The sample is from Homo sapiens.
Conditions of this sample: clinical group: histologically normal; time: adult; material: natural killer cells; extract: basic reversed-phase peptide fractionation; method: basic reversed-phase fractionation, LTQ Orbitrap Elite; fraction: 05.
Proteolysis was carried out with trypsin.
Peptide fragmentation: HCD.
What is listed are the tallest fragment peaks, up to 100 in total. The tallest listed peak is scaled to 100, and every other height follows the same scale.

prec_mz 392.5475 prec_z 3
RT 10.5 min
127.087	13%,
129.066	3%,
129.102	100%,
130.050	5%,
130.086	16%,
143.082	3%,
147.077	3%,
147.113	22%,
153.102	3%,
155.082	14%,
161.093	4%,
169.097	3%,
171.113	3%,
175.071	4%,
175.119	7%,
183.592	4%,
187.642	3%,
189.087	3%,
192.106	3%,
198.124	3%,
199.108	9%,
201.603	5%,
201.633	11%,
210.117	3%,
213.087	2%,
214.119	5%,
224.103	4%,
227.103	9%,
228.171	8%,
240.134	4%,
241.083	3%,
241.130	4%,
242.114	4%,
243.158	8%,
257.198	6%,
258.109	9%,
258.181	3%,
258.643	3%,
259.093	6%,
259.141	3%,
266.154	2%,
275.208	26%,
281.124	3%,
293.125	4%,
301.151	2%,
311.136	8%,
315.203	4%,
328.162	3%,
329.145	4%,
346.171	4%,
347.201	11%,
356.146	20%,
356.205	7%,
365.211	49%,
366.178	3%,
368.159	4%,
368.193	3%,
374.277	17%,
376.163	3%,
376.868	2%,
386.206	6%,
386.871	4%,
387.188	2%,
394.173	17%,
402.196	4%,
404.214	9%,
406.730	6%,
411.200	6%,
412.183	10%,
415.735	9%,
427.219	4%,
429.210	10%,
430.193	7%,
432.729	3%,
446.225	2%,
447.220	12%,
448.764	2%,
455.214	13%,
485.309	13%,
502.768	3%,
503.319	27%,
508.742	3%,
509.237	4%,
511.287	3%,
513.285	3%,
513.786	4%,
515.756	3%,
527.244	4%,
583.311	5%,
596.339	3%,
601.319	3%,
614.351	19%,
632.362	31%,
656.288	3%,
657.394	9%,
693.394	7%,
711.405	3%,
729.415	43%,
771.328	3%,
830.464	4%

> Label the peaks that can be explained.
y1 +K 147.113, y2 +K 275.208, y3 +V 374.277, y3(2+) 187.642, y4 +E 503.319, y5 +E 632.362, y6 +P 729.415, y6(2+) 365.211, y7 +T 830.464, y7(2+) 415.735, y9(2+) +SS 502.768, b2 +[Carbamyl]-KS 259.141, b3 +S 346.171, b4 +T 447.220, y1-18 129.102, y1-17 130.086, y2-18 257.198, y2-17 258.181, y4-18 485.309, y4-18(2+) 243.158, y5-18 614.351, y6-18 711.405, y6-18(2+) 356.205, y7-18(2+) 406.730, b2-18 241.130, b2-17 242.114, b3-18 328.162, b3-17 329.145, b4-18 429.210, b4-17 430.193, b5-17 527.244, b6-17 656.288, p-17(3+) 386.871, internal SS-28 147.077, internal ST-28 161.093, internal TP-28 171.113, internal SS 175.071, internal ST 189.087, internal TP 199.108, internal PE 227.103, internal VK 228.171, internal EE-18 241.083, internal EE 259.093, internal PEE 356.146, internal PEEV 455.214, internal PEEVK 583.311

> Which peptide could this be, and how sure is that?
[Carbamyl]-KSSTPEEVKK, secure, 99%